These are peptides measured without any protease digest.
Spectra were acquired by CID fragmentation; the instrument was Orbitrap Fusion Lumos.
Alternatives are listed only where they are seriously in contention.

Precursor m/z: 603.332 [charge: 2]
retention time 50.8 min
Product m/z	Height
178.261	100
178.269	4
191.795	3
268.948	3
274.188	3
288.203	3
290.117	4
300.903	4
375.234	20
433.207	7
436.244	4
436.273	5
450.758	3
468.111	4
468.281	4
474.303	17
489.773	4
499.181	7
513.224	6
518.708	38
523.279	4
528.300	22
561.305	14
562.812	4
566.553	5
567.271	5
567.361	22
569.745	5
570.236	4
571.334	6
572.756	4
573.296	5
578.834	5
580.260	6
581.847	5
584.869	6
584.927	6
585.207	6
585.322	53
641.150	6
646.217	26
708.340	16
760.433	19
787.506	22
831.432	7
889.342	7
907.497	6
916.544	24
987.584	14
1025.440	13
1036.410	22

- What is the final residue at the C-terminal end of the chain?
  R (arginine).

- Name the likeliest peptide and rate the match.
  M(ox)AAESLLVTVR (confidence 0.99)

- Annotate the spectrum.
  y2 274.19
y3 375.23
y4 474.30
y7 787.51
y8 916.54
y9 987.58
b3 290.12
b8 831.43
precursor-CH4SO(2+) 571.33

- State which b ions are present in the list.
  b3 and b8.